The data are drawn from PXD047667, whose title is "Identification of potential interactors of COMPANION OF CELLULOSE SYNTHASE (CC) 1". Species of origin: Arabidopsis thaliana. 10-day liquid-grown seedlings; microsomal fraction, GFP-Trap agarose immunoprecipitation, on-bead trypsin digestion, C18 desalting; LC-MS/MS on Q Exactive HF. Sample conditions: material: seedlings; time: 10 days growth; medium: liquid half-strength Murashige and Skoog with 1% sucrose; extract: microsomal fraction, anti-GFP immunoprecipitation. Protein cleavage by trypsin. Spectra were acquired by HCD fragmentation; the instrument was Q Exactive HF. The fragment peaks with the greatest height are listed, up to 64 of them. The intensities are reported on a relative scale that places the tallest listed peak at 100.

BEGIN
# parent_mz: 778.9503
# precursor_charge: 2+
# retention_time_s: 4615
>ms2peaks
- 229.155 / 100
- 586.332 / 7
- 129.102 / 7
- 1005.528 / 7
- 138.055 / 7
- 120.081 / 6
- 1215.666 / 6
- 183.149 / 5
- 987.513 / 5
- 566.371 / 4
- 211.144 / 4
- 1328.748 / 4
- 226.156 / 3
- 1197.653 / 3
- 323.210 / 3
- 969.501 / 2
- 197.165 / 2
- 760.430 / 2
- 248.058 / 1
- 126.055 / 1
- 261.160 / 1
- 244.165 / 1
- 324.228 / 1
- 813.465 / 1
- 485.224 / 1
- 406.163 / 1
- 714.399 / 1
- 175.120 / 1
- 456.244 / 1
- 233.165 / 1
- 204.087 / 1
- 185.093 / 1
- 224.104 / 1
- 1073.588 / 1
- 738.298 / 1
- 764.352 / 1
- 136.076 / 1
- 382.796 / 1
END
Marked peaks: 229.155 y2, 760.430 b6, 1005.528 b9, 1215.666 b11, 1328.748 b12, 211.144 y2-H2O, 324.228 y3-H2O, 987.513 b9-H2O, 1197.653 b11-H2O, 185.093 internal SP, 233.165 internal LF-CO, 261.160 internal LF, 406.163 internal FEE, 120.081 imm. F
Best match: KILFEETGSPLIPL
Estimated probability: 90%
Modified residues: none
Formula: C74H121N15O21
Precursor error: -0.1 ppm
Bond coverage: 4 of 13
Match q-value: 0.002
Observed mass: 1555.886 Da
Cleavage: one end was not made by the enzyme